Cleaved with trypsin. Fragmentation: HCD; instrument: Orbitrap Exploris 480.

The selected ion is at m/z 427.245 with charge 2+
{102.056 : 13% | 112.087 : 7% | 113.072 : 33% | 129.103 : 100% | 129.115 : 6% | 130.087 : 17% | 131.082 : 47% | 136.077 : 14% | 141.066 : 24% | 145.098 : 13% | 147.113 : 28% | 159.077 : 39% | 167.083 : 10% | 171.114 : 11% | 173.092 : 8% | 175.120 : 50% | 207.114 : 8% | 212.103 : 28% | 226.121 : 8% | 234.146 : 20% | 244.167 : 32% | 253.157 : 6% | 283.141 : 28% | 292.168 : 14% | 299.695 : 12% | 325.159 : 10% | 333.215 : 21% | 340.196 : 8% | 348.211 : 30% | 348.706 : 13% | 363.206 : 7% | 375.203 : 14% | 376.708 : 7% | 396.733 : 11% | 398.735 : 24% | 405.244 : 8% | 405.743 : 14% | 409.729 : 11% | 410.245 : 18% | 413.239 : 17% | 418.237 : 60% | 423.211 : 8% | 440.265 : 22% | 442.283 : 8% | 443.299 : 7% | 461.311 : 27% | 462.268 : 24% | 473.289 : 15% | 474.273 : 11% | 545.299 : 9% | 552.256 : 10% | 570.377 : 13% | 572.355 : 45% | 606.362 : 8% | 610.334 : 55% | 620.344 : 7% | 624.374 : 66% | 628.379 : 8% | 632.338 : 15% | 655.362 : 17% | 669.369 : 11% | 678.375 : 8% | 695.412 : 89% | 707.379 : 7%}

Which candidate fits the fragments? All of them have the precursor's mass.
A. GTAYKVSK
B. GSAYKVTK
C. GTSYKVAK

GTAYKVSK, labeled A. Matched b and y ions stand at 11 for A, 3 for B and 6 for C.

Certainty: confident, 99%
Peaks accounted for:
147.113: y1
234.146: y2
333.215: y3
461.311: y4
624.374: y5
695.412: y6
348.211: y6²⁺
398.735: y7²⁺
159.077: b2
620.344: b6
707.379: b7
129.103: y1-H2O
130.087: y1-NH3
443.299: y4-H2O
606.362: y5-H2O
141.066: b2-H2O
212.103: b3-H2O
131.082: a2
418.237: prec-H2O²⁺
145.098: internal TA-CO
173.092: internal TA
292.168: internal YK
363.206: internal AYK
136.077: immonium Y
Likely interfering peptide: ERHEPSAVAER (3+), giving y1 175.120, y3 375.203, b3 423.211, y4 474.273, b4 552.256, y6 632.338